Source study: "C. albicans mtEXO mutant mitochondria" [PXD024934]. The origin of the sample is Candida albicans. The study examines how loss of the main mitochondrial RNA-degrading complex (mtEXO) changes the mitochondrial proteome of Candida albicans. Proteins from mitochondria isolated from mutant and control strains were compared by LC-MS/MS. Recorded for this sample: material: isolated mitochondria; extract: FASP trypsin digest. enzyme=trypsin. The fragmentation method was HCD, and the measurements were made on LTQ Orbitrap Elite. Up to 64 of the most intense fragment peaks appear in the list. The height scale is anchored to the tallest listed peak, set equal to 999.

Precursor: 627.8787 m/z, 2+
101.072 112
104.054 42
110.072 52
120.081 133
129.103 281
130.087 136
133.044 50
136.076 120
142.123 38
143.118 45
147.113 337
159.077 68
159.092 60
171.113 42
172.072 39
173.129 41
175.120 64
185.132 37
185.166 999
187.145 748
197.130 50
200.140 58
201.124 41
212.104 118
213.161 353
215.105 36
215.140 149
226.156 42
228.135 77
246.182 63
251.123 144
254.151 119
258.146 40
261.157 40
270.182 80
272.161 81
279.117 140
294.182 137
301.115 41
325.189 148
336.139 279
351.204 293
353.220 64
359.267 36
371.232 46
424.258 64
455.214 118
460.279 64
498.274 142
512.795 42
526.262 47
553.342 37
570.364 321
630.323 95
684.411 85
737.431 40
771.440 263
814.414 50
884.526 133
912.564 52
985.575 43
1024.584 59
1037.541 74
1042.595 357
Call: VLGTLSNPNLVK (prob. 99%)
Mods: none
Formula: C56H99N15O17
Calculated monoisotopic mass: 1253.7343 Da
Precursor mass error: +6.8 ppm
Matched intensity: 68%
Cleavages seen: 9 of 11
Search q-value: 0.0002
Source protein: Succinate-semialdehyde dehydrogenase (UGA2, Q59T88)
Organism: Candida albicans
Order not fixed by the main ion series: V1-L2, P8-N9
Annotated peaks:
101.072 112 ?
104.054 42 ?
110.072 52 ?
120.081 133 ?
129.103 281 y1-H2O
130.087 136 y1-NH3
133.044 50 ?
136.076 120 ?
142.123 38 ?
143.118 45 internal LG-CO
147.113 337 y1
159.077 68 internal GT
159.092 60 ?
171.113 42 internal LG
172.072 39 ?
173.129 41 internal LS-CO
175.120 64 ?
185.132 37 ?
185.166 999 a2
187.145 748 internal TL-CO
197.130 50 internal TL-H2O
200.140 58 internal NL-CO
201.124 41 internal LS
212.104 118 internal NP
213.161 353 b2
215.105 36 ?
215.140 149 internal TL
226.156 42 ?
228.135 77 internal NL
246.182 63 y2
251.123 144 ?
254.151 119 internal LGT-H2O
258.146 40 ?
261.157 40 ?
270.182 80 b3
272.161 81 internal LGT
279.117 140 ?
294.182 137 ?
301.115 41 ?
325.189 148 internal PNL
336.139 279 ?
351.204 293 ?
353.220 64 b4-H2O
359.267 36 y3
371.232 46 b4
424.258 64 internal PNLV
455.214 118 ?
460.279 64 ?
498.274 142 ?
512.795 42 y10-H2O^2
526.262 47 ?
553.342 37 b6-H2O
570.364 321 y5
630.323 95 ?
684.411 85 y6
737.431 40 ?
771.440 263 y7
814.414 50 ?
884.526 133 y8
912.564 52 ?
985.575 43 y9
1024.584 59 y10-H2O
1037.541 74 ?
1042.595 357 y10